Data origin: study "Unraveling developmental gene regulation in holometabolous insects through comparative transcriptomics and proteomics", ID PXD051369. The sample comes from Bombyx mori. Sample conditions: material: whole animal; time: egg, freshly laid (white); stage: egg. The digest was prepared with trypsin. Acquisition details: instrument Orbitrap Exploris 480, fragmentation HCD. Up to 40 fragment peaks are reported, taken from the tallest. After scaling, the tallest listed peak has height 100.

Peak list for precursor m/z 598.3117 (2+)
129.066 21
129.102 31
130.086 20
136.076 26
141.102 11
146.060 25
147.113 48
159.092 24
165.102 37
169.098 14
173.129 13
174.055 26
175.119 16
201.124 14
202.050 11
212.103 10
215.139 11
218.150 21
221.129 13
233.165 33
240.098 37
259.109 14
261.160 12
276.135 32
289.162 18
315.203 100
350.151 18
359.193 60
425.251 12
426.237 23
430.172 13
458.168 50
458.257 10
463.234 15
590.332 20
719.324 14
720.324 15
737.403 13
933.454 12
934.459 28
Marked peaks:
147.11  y1
359.19  y3
458.26  y4
276.14  b2
129.10  y1-H2O
130.09  y1-NH3
259.11  b2-NH3
463.23  int. WYL
136.08  Y immonium
159.09  W immonium
Candidate: FQWYLVPDK (0.99)
Monoisotopic mass: 1194.6073 Da
Matched intensity: 30%
Backbone bonds with an ion: 4 of 8
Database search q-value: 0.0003
Source protein: 30K protein 24 (101735775, H9B457)